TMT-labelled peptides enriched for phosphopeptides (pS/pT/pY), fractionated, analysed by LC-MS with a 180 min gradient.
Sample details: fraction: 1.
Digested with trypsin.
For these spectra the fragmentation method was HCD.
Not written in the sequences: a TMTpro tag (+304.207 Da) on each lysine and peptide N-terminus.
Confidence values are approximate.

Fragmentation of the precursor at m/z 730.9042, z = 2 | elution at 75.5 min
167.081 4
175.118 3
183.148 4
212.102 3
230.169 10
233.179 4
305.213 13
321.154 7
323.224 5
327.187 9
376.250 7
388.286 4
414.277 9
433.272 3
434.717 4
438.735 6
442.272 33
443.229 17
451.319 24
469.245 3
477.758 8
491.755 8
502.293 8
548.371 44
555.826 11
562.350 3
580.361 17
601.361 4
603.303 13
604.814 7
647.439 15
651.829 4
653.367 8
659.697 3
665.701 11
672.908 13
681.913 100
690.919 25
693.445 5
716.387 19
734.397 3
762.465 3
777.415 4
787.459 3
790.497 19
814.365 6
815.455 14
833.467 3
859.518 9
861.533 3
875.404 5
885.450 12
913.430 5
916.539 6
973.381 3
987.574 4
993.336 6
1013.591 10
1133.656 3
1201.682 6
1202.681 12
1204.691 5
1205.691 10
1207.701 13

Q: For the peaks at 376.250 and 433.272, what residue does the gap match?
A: They sit 57.022 apart, and that matches glycine (G) (residue mass 57.021).

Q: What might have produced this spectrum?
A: AGS(ph)VDVPK
How sure: very strong

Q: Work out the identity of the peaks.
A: 305.213 whole tag; 376.250 b1; 433.272 b2; 451.319 y1; 502.293 b3-H3PO4; 548.371 y2; 601.361 b4-H3PO4; 647.439 y3; 681.913 parent-H3PO4^2; 716.387 b5-H3PO4; 762.465 y4; 814.365 b5; 815.455 b6-H3PO4; 861.533 y5; 913.430 b6; 987.574 y7-H3PO4

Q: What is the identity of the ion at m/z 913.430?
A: For m/z 913.430, the assignment is b6: the first 6 residues (AGSVDV), charge 1+.

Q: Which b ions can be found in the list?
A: b1, b2, b5 and b6.

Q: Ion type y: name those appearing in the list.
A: y1, y2, y3, y4 and y5.

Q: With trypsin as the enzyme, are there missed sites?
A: Zero missed sites.